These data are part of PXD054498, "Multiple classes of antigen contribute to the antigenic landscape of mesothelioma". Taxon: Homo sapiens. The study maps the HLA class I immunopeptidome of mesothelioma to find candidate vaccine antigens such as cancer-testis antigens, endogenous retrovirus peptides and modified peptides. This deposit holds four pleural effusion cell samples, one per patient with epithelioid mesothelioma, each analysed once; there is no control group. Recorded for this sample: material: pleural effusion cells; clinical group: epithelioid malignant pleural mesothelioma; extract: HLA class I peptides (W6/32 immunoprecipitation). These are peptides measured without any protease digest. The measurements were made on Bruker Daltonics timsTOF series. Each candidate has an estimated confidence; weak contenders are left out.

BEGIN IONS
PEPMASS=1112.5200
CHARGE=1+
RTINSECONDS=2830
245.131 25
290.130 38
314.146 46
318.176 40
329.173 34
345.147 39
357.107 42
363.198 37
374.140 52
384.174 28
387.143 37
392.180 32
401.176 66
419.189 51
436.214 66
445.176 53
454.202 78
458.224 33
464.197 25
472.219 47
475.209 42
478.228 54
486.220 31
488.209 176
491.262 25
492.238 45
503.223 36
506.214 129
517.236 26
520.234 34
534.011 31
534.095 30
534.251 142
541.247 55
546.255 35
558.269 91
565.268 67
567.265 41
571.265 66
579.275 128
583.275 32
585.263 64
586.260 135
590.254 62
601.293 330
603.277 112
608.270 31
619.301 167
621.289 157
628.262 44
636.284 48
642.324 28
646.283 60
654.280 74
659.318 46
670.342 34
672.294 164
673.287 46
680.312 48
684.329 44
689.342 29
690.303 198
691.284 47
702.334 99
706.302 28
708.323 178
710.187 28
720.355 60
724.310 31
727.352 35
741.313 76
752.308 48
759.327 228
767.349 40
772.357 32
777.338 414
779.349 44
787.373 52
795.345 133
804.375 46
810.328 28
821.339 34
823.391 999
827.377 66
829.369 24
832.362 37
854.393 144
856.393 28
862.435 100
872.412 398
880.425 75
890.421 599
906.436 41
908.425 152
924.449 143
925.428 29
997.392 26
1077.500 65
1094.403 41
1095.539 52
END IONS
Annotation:
823.39: y7
890.42: b9-H2O
777.34: b8-H2O
690.30: b7-H2O
708.32: b7
619.30: int(PFSSSI)
621.29: b6
908.43: b9
924.45: y8
534.25: b5
795.35: b8
506.21: int(PFSSS)
579.28: y5
603.28: b6-H2O
880.43: a9
419.19: int(PFSS)
680.31: a7
492.24: y4
906.44: y8-H2O
767.35: a8
318.18: y2
290.13: b3
245.13: int(PF)
Sequences that fit:
1) STTPFSSSIW: 0.99
Molecular formula: C51H73N11O17 | Monoisotopic mass: 1111.5186 Da | Mass error: -5.3 ppm | Share of listed intensity explained: 46% | Bonds covered: 7 of 9 | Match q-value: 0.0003 | Protein: Transmembrane protein 131 (TMEM131, Q92545) | Protein positions: 1800-1809 | Organism: Homo sapiens